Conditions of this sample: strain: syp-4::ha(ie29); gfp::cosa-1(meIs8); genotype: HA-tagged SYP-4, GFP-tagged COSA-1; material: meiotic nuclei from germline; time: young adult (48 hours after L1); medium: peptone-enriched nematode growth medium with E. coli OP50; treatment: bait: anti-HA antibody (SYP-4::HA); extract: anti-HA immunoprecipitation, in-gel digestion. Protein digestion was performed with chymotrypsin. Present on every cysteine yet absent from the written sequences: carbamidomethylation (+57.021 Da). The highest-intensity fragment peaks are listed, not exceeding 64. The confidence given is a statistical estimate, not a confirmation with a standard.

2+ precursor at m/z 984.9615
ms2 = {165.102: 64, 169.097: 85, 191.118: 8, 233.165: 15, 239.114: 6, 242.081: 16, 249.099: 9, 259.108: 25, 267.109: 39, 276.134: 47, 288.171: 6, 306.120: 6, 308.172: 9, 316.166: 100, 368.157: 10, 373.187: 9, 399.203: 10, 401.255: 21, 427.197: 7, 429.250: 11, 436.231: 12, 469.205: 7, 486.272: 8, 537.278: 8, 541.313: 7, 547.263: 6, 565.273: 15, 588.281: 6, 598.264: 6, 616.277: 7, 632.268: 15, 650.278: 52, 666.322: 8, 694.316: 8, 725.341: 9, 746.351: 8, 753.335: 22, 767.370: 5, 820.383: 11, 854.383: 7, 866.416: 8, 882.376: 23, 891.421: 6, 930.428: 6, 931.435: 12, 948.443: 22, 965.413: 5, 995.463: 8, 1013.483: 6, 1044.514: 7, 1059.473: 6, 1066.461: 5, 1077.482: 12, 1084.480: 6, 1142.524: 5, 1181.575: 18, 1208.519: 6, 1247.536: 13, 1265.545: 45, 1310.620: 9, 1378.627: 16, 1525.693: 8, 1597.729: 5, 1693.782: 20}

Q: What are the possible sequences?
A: FQPAFIGMEGAGIHETTY
Reliability: 99%

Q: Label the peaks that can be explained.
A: 650.278 is y5 | 820.383 is y7 | 891.421 is y8 | 948.443 is y9 | 1077.482 is y10 | 1208.519 is y11 | 1265.545 is y12 | 1378.627 is y13 | 1525.693 is y14 | 1693.782 is y16 | 276.134 is b2 | 373.187 is b3 | 632.268 is y5-18 | 930.428 is y9-18 | 1059.473 is y10-18 | 1247.536 is y12-18 | 259.108 is b2-17 | 427.197 is b4-17 | 308.172 is int GIH | 316.166 is int PAF | 368.157 is int HET | 429.250 is int PAFI | 469.205 is int HETT | 486.272 is int PAFIG